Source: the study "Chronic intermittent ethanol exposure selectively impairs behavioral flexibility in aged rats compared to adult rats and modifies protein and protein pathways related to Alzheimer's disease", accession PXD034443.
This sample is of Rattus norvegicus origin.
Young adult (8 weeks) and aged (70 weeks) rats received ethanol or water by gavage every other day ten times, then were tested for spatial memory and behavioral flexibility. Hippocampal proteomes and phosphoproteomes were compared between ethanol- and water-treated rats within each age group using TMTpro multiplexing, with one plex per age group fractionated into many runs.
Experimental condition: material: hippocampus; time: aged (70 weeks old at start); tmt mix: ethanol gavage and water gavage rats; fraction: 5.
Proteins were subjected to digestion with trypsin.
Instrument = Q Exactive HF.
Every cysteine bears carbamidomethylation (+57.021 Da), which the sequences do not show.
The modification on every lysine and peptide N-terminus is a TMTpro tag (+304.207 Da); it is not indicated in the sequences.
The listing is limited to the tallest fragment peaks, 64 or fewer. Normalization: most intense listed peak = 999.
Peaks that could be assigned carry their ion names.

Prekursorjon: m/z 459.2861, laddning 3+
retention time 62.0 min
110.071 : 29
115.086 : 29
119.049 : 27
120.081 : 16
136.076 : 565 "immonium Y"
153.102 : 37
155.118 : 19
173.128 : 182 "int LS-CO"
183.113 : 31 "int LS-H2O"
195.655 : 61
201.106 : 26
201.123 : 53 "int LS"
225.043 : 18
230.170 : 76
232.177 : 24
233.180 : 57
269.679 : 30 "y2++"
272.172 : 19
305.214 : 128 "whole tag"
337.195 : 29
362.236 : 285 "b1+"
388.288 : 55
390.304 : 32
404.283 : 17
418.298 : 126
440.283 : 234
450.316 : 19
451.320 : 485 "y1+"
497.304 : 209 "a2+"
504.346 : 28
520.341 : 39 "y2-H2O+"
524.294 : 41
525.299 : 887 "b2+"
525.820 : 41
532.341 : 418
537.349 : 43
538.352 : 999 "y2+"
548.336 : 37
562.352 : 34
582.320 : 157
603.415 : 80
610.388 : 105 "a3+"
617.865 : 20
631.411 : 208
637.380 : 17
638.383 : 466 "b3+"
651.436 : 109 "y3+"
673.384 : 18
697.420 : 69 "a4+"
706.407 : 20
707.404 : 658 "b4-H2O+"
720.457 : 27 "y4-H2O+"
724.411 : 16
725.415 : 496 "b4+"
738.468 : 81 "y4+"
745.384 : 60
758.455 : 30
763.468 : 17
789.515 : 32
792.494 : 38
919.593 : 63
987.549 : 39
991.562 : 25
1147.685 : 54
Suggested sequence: GYLSLSK
Chance of being right: 99%
PTMs: only the fixed ones
Chemical formula: C51[13C]14H108N10[15N]4O17
Precursor neutral mass: 1374.836 Da